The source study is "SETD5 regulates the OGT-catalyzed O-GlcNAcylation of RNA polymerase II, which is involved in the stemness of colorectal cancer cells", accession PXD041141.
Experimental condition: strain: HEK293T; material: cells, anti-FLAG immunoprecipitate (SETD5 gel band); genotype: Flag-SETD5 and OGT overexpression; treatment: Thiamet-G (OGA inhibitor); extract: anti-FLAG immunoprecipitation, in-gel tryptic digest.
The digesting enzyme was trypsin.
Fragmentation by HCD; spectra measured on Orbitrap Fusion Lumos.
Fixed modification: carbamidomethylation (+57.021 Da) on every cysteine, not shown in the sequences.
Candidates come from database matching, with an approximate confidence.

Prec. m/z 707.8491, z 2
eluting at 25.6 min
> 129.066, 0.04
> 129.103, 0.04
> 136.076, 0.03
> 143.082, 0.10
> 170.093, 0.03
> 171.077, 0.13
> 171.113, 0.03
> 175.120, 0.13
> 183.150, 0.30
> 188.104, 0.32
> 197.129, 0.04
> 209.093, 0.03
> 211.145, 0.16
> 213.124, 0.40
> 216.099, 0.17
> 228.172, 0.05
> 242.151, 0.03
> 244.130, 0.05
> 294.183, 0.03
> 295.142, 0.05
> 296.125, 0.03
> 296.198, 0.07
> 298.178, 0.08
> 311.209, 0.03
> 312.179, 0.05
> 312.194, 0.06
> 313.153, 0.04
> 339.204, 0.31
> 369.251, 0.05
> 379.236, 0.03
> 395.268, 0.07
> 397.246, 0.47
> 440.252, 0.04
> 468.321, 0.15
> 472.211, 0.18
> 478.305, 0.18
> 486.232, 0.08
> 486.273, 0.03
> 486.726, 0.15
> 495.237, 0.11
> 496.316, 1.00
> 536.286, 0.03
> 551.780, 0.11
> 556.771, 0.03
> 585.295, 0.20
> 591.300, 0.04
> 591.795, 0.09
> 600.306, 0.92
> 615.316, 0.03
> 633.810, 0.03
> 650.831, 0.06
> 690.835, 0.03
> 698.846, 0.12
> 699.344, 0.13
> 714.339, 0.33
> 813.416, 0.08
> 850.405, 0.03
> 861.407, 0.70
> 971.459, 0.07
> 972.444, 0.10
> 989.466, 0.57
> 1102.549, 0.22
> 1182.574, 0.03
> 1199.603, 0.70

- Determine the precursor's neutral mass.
  The calculation (m/z − 1.00728) × 2 returns 1413.684 Da.

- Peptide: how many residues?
  The peptide has 11 residues.

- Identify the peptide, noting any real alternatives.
  #1 NTPLQFELCHR (prob. 0.99)

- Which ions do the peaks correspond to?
  600.31 y9++, 1199.60 y9, 861.41 y6, 989.47 y7, 714.34 y5, 188.10 a2, 339.20 int PLQ, 183.15 int PL-CO, 1102.55 y8, 585.30 y4, 472.21 y3, 216.10 b2, 211.15 int PL, 486.73 y7-NH3++, 699.34 precursor-NH3++, 175.12 y1, 698.85 precursor-H2O++, 495.24 y7++, 551.78 y8++, 972.44 y7-NH3, 591.80 y9-NH3++, 486.23 y7-H2O++, 971.46 y7-H2O, 312.19 int TPL, 650.83 y10++, 312.18 y2, 295.14 b3-H2O, 440.25 int TPLQ, 313.15 b3, 591.30 y9-H2O++, 615.32 int PLQFE, 486.27 int PLQF, 296.13 b3-NH3, 1182.57 y9-NH3, 242.15 int LQ, 536.29 b5-H2O, 294.18 int TPL-H2O

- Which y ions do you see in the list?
  y1, y2, y3, y4, y5, y6, y7, y8, y9 and y10.

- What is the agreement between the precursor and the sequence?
  Using the theoretical m/z of 707.8484, one obtains an error of +0.9 ppm.

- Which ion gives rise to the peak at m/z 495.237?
  The ion y7++ gives the peak at m/z 495.237; it corresponds to the last 7 residues (QFELCHR), charge 2+.